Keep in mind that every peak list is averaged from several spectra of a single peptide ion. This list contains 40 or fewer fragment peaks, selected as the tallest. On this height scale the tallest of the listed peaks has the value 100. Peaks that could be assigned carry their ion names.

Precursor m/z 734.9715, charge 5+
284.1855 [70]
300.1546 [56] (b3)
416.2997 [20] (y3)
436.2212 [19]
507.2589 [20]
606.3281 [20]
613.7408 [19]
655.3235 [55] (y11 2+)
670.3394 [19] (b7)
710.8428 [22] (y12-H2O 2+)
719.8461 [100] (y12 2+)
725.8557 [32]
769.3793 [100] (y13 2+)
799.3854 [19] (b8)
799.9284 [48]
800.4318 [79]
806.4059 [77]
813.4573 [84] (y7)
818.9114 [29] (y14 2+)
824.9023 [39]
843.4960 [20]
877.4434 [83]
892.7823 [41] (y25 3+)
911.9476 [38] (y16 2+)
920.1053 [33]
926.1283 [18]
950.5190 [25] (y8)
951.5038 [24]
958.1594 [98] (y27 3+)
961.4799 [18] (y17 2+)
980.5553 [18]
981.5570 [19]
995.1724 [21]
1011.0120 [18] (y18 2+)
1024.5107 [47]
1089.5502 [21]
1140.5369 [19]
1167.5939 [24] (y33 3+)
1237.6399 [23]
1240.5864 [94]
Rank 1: GLEVDGVEPVAGSFHGVVVGEVVEC(cam)AQHPNADKLR (prob. 90%)
Modified residues: carbamidomethylation on C25; Formula: C159H252N46O52S; Calculated mass: 3669.8209 Da; Intensity explained: 47%

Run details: This sample is of Escherichia coli origin. Fragmentation | HCD.